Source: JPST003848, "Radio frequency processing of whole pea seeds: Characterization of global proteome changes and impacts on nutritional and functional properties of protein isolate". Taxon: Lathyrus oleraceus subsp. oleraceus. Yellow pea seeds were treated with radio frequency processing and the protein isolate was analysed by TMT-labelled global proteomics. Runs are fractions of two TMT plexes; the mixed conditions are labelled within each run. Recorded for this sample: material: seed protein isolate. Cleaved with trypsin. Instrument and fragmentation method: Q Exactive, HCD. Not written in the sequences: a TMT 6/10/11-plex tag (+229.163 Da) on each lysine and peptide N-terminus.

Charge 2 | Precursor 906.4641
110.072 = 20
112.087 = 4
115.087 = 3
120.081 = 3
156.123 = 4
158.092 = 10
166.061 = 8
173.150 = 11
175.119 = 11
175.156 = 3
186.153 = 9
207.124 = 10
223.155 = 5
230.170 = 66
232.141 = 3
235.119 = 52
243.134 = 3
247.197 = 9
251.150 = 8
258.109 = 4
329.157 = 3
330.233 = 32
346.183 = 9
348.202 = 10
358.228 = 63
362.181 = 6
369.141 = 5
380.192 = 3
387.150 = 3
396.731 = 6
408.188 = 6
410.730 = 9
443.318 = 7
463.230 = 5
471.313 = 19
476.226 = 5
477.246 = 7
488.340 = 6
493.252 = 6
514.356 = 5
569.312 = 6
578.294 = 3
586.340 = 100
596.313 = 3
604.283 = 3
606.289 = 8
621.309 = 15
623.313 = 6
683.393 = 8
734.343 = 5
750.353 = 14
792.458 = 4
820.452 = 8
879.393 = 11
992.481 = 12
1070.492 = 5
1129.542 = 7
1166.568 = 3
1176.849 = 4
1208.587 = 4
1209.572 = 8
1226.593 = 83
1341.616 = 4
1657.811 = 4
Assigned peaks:
m/z 175.119: y1+
m/z 232.141: y2+
m/z 346.183: y4+
m/z 493.252: y5+
m/z 621.309: y6+
m/z 750.353: y7+
m/z 879.393: y8+
m/z 992.481: y9+
m/z 1129.542: y10+
m/z 1226.593: y11+
m/z 1341.616: y12+
m/z 358.228: b1+
m/z 471.313: b2+
m/z 586.340: b3+
m/z 683.393: b4+
m/z 820.452: b5+
m/z 596.313: b8++
m/z 158.092: y1-NH3+
m/z 329.157: y4-NH3+
m/z 476.226: y5-NH3+
m/z 604.283: y6-NH3+
m/z 1208.587: y11-H2O+
m/z 1209.572: y11-NH3+
m/z 569.312: b3-NH3+
m/z 330.233: a1+
m/z 443.318: a2+
m/z 792.458: a5+
m/z 207.124: internal PH-CO
m/z 223.155: internal HI-CO
m/z 235.119: internal PH
m/z 243.134: internal IE
m/z 251.150: internal HI
m/z 258.109: internal EQ
m/z 348.202: internal PHI
m/z 362.181: internal HIE-H2O
m/z 369.141: internal EEQ-H2O
m/z 380.192: internal HIE
m/z 387.150: internal EEQ
m/z 463.230: internal LDPH
m/z 477.246: internal PHIE
m/z 606.289: internal PHIEE
m/z 734.343: internal PHIEEQ
m/z 110.072: imm(H)
m/z 112.087: imm(R-NH3)
m/z 120.081: imm(F)
m/z 230.170: whole tag
Matches:
* QLDPHIEEQFGGGR (prob. 0.99)
PTMs: only the fixed ones; Molecular formula: C76[13C]4H123N22[15N]O25; Cleavages seen: 12 of 13; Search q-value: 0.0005; Organism: Pisum sativum; Precursor neutral mass: 1810.914 Da; Order not shown by the fragments: none